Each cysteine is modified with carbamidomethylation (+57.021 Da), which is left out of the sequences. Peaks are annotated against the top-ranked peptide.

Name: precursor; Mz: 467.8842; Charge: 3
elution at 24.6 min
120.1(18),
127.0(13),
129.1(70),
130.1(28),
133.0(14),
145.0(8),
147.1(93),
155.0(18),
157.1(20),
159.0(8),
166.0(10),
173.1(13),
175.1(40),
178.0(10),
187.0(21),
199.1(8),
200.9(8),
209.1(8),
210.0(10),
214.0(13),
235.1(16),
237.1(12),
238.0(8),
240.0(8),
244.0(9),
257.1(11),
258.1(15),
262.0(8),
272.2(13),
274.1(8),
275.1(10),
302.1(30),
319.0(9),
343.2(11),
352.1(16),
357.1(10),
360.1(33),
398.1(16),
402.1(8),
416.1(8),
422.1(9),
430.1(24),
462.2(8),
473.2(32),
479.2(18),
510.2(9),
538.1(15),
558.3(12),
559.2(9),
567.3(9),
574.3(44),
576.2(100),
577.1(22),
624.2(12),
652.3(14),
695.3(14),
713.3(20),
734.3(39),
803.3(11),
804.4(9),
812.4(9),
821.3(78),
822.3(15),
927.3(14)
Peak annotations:
ion	m/z
Imm-F	120.1
y1-H2O	129.1
b4^2	145.0
y1	147.1
b2	175.1
b3-H2O	214.0
y4^2	240.0
y2-H2O	257.1
y2-NH3	258.1
y2	275.1
y6^2	357.1
y3	422.1
y4	479.2
y5	576.2
y5+i	577.1
y6-H2O	695.3
y6	713.3
y7	812.4
y8	927.3
Top candidate: SSGGGEDVHPGFQK
Confidence: 0.99
Alternatives: none
Share of listed intensity explained: 41%
Backbone bonds with an ion: 10 of 13
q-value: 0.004
Precursor neutral mass: 1400.631 Da

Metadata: The digesting enzyme was trypsin. Note that fragmentation was by HCD. Fragment masses are of low resolution, good to about 0.5 m/z.